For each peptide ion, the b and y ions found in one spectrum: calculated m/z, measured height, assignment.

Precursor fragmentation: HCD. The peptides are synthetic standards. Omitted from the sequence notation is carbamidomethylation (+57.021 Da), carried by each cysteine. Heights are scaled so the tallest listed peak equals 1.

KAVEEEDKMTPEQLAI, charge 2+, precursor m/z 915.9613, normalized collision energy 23
mass=132.1019;height=0.01 y1+
mass=200.1394;height=0.04 b2+
mass=203.1390;height=0.02 y2+
mass=299.2078;height=0.08 b3+
mass=316.2231;height=0.02 y3+
mass=428.2504;height=0.07 b4+
mass=444.2816;height=0.04 y4+
mass=557.2930;height=0.06 b5+
mass=670.3770;height=0.34 y6+
mass=686.3356;height=0.07 b6+
mass=694.3241;height=0.03 b12++
mass=758.3534;height=0.24 b13++
mass=771.4247;height=0.10 y7+
mass=814.8954;height=0.72 b14++
mass=850.4140;height=1.00 b15++
mass=902.4652;height=0.02 y8+
mass=929.4575;height=0.06 b8+
mass=1030.5602;height=0.03 y9+
mass=1060.4979;height=0.08 b9+
mass=1145.5870;height=0.02 y10+
mass=1161.5457;height=0.29 b10+
mass=1274.6296;height=0.02 y11+
mass=1387.6410;height=0.04 b12+
mass=1403.6722;height=0.02 y12+

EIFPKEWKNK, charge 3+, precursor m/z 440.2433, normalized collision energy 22
mass=147.1128;height=0.02 y1+
mass=195.1290;height=0.01 y3++
mass=243.1339;height=0.05 b2+
mass=261.1557;height=0.02 y2+
mass=288.1686;height=0.17 y4++
mass=352.6899;height=0.01 y5++
mass=389.2507;height=0.02 y3+
mass=390.2024;height=0.01 b3+
mass=416.7374;height=0.09 y6++
mass=465.2638;height=1.00 y7++
mass=529.7871;height=0.05 b8++
mass=538.7980;height=0.60 y8++
mass=575.3300;height=0.02 y4+
mass=586.8086;height=0.04 b9++
mass=595.3400;height=0.02 y9++
mass=704.3726;height=0.02 y5+
mass=744.3926;height=0.01 b6+
mass=832.4676;height=0.01 y6+
mass=929.5203;height=0.01 y7+

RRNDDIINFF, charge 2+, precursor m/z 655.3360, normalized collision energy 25
mass=166.0863;height=0.20 y1+
mass=313.1547;height=0.24 y2+
mass=313.2095;height=0.10 b2+
mass=329.1568;height=0.48 b5++
mass=385.6988;height=0.19 b6++
mass=427.1976;height=0.25 y3+
mass=427.2524;height=0.04 b3+
mass=442.2408;height=0.42 b7++
mass=499.2623;height=0.77 b8++
mass=540.2817;height=0.10 y4+
mass=542.2794;height=0.96 b4+
mass=572.7965;height=1.00 b9++
mass=653.3657;height=0.25 y5+
mass=657.3063;height=0.73 b5+
mass=768.3926;height=0.16 y6+
mass=770.3904;height=0.07 b6+
mass=883.4744;height=0.09 b7+
mass=997.5174;height=0.04 b8+

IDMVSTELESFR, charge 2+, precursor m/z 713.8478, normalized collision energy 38
mass=175.1190;height=0.15 y1+
mass=229.1183;height=0.61 b2+
mass=322.1874;height=0.05 y2+
mass=360.1588;height=0.19 b3+
mass=409.2194;height=0.20 y3+
mass=459.2272;height=0.02 b4+
mass=538.2620;height=0.10 y4+
mass=651.3461;height=0.25 y5+
mass=776.3495;height=0.01 b7+
mass=780.3887;height=0.14 y6+
mass=881.4363;height=0.23 y7+
mass=968.4683;height=1.00 y8+
mass=1067.5367;height=0.27 y9+
mass=1198.5773;height=0.13 y10+
mass=1313.6042;height=0.12 y11+

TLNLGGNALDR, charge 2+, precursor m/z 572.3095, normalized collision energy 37
mass=175.1190;height=0.32 y1+
mass=215.1390;height=0.35 b2+
mass=290.1459;height=0.04 y2+
mass=323.1694;height=0.01 y6++
mass=329.1819;height=0.20 b3+
mass=403.2299;height=0.05 y3+
mass=408.2221;height=0.01 y8++
mass=442.2660;height=0.02 b4+
mass=474.2671;height=0.06 y4+
mass=588.3100;height=0.05 y5+
mass=645.3315;height=0.20 y6+
mass=702.3529;height=1.00 y7+
mass=815.4370;height=0.32 y8+
mass=929.4799;height=0.63 y9+
mass=1042.5640;height=0.01 y10+

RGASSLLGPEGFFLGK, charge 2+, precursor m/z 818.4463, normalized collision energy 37
mass=147.1128;height=0.26 y1+
mass=204.1343;height=1.00 y2+
mass=214.1299;height=0.01 b2+
mass=285.1670;height=0.01 b3+
mass=317.2183;height=0.43 y3+
mass=371.7140;height=0.07 b8++
mass=372.1990;height=0.03 b4+
mass=420.2403;height=0.05 b9++
mass=459.2310;height=0.06 b5+
mass=464.2867;height=0.20 y4+
mass=476.2504;height=0.01 y9++
mass=484.7616;height=0.10 b10++
mass=513.2723;height=0.15 b11++
mass=572.3151;height=0.22 b6+
mass=586.8066;height=0.02 b12++
mass=611.3552;height=0.03 y5+
mass=660.3408;height=0.01 b13++
mass=668.3766;height=0.11 y6+
mass=685.3992;height=0.59 b7+
mass=742.4206;height=0.59 b8+
mass=839.4734;height=0.01 b9+
mass=894.4720;height=0.04 y8+
mass=951.4935;height=0.10 y9+
mass=968.5160;height=0.22 b10+
mass=1025.5375;height=0.61 b11+
mass=1064.5775;height=0.01 y10+
mass=1172.6058;height=0.38 b12+
mass=1319.6743;height=0.22 b13+
mass=1432.7583;height=0.08 b14+
mass=1489.7798;height=0.05 b15+

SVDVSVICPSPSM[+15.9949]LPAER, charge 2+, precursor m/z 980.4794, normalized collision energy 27
mass=175.1190;height=0.02 y1+
mass=187.1077;height=0.10 b2+
mass=302.1347;height=0.28 b3+
mass=401.2031;height=0.17 b4+
mass=472.2514;height=0.20 y4+
mass=488.2351;height=0.12 b5+
mass=550.7739;height=0.08 y10++
mass=585.3355;height=0.06 y5+
mass=587.3035;height=0.12 b6+
mass=630.7892;height=0.10 y11++
mass=700.3876;height=0.09 b7+
mass=819.4029;height=0.02 y7+
mass=860.4182;height=0.04 b8+
mass=916.4557;height=0.26 y8+
mass=1003.4877;height=0.06 y9+
mass=1044.5031;height=0.03 b10+
mass=1100.5405;height=1.00 y10+
mass=1260.5712;height=0.55 y11+
mass=1373.6552;height=0.33 y12+
mass=1472.7236;height=0.06 y13+
mass=1559.7556;height=0.10 y14+